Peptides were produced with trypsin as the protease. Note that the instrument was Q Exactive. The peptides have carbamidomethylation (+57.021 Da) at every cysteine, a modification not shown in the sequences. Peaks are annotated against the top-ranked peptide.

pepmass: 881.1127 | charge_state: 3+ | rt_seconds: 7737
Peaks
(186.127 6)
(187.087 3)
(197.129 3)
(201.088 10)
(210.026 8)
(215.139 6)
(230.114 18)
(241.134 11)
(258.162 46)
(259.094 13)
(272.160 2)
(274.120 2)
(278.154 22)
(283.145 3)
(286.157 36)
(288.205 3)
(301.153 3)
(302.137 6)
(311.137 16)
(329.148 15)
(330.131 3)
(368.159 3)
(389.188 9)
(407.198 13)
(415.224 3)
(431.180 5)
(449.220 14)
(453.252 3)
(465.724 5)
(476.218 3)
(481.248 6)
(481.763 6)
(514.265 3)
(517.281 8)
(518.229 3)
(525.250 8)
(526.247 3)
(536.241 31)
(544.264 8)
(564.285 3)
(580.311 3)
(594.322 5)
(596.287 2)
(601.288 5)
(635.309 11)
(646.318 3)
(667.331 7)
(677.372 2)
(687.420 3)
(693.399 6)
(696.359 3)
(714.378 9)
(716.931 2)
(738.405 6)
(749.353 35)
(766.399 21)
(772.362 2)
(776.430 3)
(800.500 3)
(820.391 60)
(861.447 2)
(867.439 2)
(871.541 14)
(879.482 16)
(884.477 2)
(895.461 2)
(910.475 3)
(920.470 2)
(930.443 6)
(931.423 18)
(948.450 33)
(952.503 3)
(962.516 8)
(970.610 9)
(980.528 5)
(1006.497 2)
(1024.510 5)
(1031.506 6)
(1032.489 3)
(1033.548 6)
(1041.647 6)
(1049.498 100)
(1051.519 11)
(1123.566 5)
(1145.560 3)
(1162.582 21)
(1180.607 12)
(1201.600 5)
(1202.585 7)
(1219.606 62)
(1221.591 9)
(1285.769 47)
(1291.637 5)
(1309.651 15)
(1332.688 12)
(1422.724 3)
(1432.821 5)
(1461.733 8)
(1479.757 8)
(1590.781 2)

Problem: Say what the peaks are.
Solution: 1049.50 y9; 1219.61 y11; 820.39 y7; 258.16 a2; 286.16 b2; 749.35 y6; 948.45 y8; 536.24 y4; 278.15 y2; 1162.58 y10; 766.40 b6; 230.11 int TQ; 931.42 y8-NH3; 879.48 b7; 1309.65 b11; 449.22 b3; 259.09 int EE; 407.20 y3; 1180.61 b10; 1332.69 y12; 635.31 y5; 201.09 int AE; 389.19 y3-H2O; 962.52 b8-H2O; 525.25 y9²⁺; 1461.73 y13; 1479.76 b13; 1202.59 y11-NH3; 215.14 int LT; 481.25 int YFGL; 930.44 y8-H2O; 1033.55 b9-H2O; 738.41 a6; 302.14 int TAE; 980.53 b8; 1201.60 y11-H2O; 431.18 int TAEE; 1291.64 b11-H2O; 465.72 y8-H2O²⁺; 518.23 y4-H2O; 330.13 int AEE; 1145.56 y10-NH3; 197.13 int LT-H2O; 301.15 int TQA; 1422.72 b12; 415.22 int LTAE; 272.16 int GIT; 1590.78 y14; 596.29 b4

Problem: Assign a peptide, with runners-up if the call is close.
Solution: WVYFGLLTAEELGITQANVEEMK
Match probability: 99%

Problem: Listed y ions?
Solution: y2, y3, y4, y5, y6, y7, y8, y9, y10, y11, y12, y13 and y14.

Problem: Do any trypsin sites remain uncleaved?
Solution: Missed sites: 0.